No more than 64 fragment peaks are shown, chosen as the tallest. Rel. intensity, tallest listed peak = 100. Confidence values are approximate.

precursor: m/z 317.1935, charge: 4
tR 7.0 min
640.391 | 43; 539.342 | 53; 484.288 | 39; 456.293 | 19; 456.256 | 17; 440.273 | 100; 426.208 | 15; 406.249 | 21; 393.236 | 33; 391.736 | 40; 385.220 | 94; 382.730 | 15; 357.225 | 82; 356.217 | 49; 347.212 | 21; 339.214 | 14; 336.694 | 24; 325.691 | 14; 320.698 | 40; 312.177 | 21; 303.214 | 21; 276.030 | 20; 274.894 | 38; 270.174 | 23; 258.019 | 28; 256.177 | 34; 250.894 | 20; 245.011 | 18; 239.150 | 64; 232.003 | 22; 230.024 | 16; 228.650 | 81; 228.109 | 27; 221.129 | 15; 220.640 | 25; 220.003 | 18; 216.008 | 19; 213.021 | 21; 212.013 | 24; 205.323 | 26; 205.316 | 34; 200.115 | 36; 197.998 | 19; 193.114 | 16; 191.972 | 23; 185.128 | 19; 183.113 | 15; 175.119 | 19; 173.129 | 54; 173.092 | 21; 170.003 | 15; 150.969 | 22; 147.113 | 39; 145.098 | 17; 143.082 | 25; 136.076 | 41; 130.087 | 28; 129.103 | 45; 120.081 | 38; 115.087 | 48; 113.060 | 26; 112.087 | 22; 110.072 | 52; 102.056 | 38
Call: VREVAATVHRK
Chance of being right: 0.99
Also possible: none
PTMs: none; Mass error: +6.7 ppm; Intensity explained: 57%; Bonds covered: 9 of 10; Species: Homo sapiens; Precursor neutral mass: 1264.745 Da
What each peak is:
- y3, 440.273
- b3, 385.220
- a3, 357.225
- b2-NH3, 239.150
- y4, 539.342
- immonium H, 110.072
- y6++, 356.217
- AA-CO internal, 115.087
- y1-H2O, 129.103
- y5, 640.391
- y7++, 391.736
- y5++, 320.698
- y1, 147.113
- b4, 484.288
- immonium E, 102.056
- b2, 256.177
- VHR internal, 393.236
- y1-NH3, 130.087
- y3++, 220.640
- AA internal, 143.082
- y4++, 270.174
- immonium R-NH3, 112.087
- y2, 303.214
- y6-H2O++, 347.212
- AT internal, 173.092
- a4, 456.293
- AT-CO internal, 145.098
- REVA internal, 456.256
- b3++, 193.114
- y7-H2O++, 382.730

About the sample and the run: Organism(s): Homo sapiens. Experimental condition: strain: HEK293; material: cells; method: SILAC labelling; fraction: 07. The peptides come from proteins digested with trypsin. MS/MS fragmentation: HCD.